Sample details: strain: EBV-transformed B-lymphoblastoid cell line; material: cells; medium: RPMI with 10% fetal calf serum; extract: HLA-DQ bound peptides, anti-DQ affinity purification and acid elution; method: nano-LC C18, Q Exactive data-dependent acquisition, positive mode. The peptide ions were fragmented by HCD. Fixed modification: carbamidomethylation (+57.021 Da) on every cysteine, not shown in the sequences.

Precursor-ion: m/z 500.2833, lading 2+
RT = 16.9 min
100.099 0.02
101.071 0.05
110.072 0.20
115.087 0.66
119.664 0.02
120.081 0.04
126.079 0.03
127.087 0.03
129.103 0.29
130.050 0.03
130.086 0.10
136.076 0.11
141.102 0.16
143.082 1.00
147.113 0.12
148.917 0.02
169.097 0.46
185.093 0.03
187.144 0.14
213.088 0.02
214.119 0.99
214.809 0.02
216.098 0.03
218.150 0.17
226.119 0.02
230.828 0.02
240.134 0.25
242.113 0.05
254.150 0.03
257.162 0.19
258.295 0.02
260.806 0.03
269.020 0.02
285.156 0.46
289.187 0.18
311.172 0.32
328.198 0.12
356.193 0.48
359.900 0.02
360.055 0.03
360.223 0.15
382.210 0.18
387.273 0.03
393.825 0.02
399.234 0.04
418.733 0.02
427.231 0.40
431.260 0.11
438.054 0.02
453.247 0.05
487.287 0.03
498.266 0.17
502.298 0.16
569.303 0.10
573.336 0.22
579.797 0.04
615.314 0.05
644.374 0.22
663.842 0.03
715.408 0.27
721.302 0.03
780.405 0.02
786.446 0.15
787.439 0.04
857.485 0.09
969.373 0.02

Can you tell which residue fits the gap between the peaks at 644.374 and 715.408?
The step is 71.034; alanine (A) has residue mass 71.037 and matches it.

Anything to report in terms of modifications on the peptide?
Yes, the peptide carries carbamylation on the N-terminus.

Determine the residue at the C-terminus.
Lysine [K].

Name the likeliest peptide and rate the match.
[Carbamyl]-VAAAAAAAAAAK
Probability: 0.99
Lower-ranked matches: none in contention

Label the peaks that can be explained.
115.087 -> a1, 129.103 -> y1-18, 130.086 -> y1-17, 143.082 -> b1, 147.113 -> y1, 214.119 -> b2, 218.150 -> y2, 257.162 -> a3, 285.156 -> b3, 289.187 -> y3, 328.198 -> a4, 356.193 -> b4, 360.223 -> y4, 399.234 -> a5, 427.231 -> b5, 431.260 -> y5, 498.266 -> b6, 502.298 -> y6, 569.303 -> b7, 573.336 -> y7, 644.374 -> y8, 715.408 -> y9, 786.446 -> y10, 857.485 -> y11

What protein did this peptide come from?
LIM/homeobox protein Lhx2 (LHX2, P50458), residues 186 to 197.

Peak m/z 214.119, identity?
The ion at m/z 214.119 is b2, corresponding to the first 2 residues (VA), charge 1+.